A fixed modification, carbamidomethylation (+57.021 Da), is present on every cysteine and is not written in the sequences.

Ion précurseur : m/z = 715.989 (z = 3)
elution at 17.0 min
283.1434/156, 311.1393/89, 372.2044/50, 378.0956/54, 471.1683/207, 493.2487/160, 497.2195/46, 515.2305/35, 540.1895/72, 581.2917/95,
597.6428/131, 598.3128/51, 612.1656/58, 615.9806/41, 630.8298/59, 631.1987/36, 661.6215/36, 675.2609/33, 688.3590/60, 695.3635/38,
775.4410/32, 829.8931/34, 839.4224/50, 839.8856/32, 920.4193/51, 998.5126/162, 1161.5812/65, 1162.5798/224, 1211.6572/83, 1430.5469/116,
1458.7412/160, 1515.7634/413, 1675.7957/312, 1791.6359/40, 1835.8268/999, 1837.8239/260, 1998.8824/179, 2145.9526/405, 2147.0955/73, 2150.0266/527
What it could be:
- FYCCGPTVYGPTHIGNFR [99%]
Explained intensity: 63%; Backbone bonds with an ion: 10 of 17; Protein: Cysteine--tRNA ligase (cysS, B2UQX2); Position in protein: 25-42; Protein's organism: Akkermansia muciniphila; Observed mass: 2144.945 Da
Fragment annotation:
283.1434/156 (a(2)), 311.1393/89 (b(2)), 372.2044/50 (y(6)^2), 378.0956/54 (n/a), 471.1683/207 (b(3)), 493.2487/160 (y(4)), 497.2195/46 (n/a), 515.2305/35 (n/a), 540.1895/72 (n/a), 581.2917/95 (y(10)^2),
597.6428/131 (n/a), 598.3128/51 (n/a), 612.1656/58 (n/a), 615.9806/41 (n/a), 630.8298/59 (y(11)^2), 631.1987/36 (b(4)), 661.6215/36 (n/a), 675.2609/33 (n/a), 688.3590/60 (n/a), 695.3635/38 (n/a),
775.4410/32 (n/a), 829.8931/34 (y(15)-17^2), 839.4224/50 (n/a), 839.8856/32 (n/a), 920.4193/51 (n/a), 998.5126/162 (y(9)), 1161.5812/65 (y(10)), 1162.5798/224 (n/a), 1211.6572/83 (n/a), 1430.5469/116 (n/a),
1458.7412/160 (y(13)), 1515.7634/413 (y(14)), 1675.7957/312 (y(15)), 1791.6359/40 (n/a), 1835.8268/999 (y(16)), 1837.8239/260 (n/a), 1998.8824/179 (y(17)), 2145.9526/405 (prec), 2147.0955/73 (n/a), 2150.0266/527 (n/a)

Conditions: The sample analysed here came from Akkermansia muciniphila ATCC BAA-835. Conditions of this sample: strain: ATCC BAA-835; treatment: monoculture; medium: BHI base medium; material: cell pellet; time: 24 h. The protein sample was treated with trypsin for digestion. Instrument: timsTOF Pro.